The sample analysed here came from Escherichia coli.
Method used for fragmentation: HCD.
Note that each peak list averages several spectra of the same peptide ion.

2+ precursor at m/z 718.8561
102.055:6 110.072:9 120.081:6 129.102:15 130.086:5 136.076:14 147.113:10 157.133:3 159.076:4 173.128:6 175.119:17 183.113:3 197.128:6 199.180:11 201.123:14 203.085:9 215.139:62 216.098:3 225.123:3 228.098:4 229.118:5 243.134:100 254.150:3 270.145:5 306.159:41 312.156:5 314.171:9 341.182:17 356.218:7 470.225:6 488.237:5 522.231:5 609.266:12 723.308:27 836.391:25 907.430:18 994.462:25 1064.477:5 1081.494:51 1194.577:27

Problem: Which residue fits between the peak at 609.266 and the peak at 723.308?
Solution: Measured gap 114.042 versus residue mass 114.043: a match to asparagine (N).

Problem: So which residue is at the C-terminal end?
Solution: It is arginine (R).

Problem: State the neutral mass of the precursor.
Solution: 1435.698 Da, which is the difference m/z − 1.00728 multiplied by 2.

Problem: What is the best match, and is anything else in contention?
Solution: IEISSALNSTDMR - confident

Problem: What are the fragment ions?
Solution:
ion	m/z
y1 +R	175.119
y2 +M	306.159
y4 +TD	522.231
y5 +S	609.266
y6 +N	723.308
y7 +L	836.391
y8 +A	907.430
y9 +S	994.462
y10 +S	1081.494
y11 +I	1194.577
b2 +IE	243.134
b3 +I	356.218
b2-18	225.123
a2	215.139
int(SA)	159.076
int(IS-28)	173.128
int(IS-18)	183.113
int(IS)	201.123
immonium E	102.055

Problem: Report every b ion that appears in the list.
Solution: b2 and b3.

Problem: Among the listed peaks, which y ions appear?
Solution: y1, y2, y4, y5, y6, y7, y8, y9, y10 and y11.

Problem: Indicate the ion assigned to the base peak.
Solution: The ion at m/z 243.134 is b2, corresponding to the first 2 residues (IE), charge 1+.

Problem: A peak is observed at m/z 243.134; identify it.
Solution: Peak at m/z 243.134, assigned b2: the first 2 residues (IE), charge 1+.